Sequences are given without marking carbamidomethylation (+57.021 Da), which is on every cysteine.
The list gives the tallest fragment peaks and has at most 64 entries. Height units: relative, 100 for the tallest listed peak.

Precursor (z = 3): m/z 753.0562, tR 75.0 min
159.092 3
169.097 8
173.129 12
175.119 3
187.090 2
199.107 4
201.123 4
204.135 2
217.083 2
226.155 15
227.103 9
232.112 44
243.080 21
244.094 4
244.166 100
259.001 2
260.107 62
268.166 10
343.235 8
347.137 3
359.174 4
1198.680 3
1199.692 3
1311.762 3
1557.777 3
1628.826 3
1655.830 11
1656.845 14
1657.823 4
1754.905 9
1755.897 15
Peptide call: VCVSEDQQLAESLREAVVPK, probability 0.90
Mods: only the fixed ones
Molecular formula: C95H161N27O34S
Explained intensity: 68%
Backbone bonds with an ion: 6 of 19
Annotated peaks: int SL-CO = 173.13, int SL = 201.12, int SE = 217.08, y2-H2O = 226.16, a2 = 232.11, int DQ = 244.09, y2 = 244.17, b2 = 260.11, y3 = 343.24, int CVS = 347.14, b3 = 359.17, y11 = 1198.68, y11 13C = 1199.69, y12 = 1311.76

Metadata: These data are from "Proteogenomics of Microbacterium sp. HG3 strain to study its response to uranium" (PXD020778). Derived from Microbacterium sp. Experimental condition: strain: HG3. The enzyme used for digestion was trypsin. Mass spectrometer used: Q Exactive HF.